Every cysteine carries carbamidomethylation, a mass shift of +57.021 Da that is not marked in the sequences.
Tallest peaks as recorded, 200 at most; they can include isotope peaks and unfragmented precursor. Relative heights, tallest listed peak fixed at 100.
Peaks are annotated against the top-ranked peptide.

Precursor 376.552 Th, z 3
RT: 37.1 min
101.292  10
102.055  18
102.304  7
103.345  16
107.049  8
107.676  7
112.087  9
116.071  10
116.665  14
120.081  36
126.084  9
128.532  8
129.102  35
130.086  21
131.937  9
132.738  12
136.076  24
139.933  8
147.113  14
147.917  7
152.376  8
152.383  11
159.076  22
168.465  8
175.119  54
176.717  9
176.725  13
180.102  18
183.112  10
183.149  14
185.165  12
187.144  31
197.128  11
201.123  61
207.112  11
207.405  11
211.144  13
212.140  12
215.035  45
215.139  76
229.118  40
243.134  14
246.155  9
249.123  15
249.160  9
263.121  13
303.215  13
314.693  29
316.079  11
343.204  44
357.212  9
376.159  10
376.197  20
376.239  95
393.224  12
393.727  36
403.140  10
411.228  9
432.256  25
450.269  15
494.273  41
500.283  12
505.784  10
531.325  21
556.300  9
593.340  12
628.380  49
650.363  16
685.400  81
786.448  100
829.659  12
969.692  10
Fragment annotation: 147.113 -> y1, 303.215 -> y2, 432.256 -> y3, 531.325 -> y4, 628.380 -> y5, 314.693 -> y5++, 685.400 -> y6, 343.204 -> y6++, 786.448 -> y7, 393.727 -> y7++, 450.269 -> y8++, 229.118 -> b2, 129.102 -> y1-H2O, 130.086 -> y1-NH3, 505.784 -> y9-H2O++, 201.123 -> a2, 102.055 -> imm E, 112.087 -> imm R-NH3
Ranking: {"VEITGPVERK": "confident, 99%"}
Formula: C49H86N14O16
Calculated monoisotopic mass: 1126.6346 Da
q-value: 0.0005
Residues the ladder does not order: V1-E2

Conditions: Proteolysis: trypsin. Run on Q Exactive HF.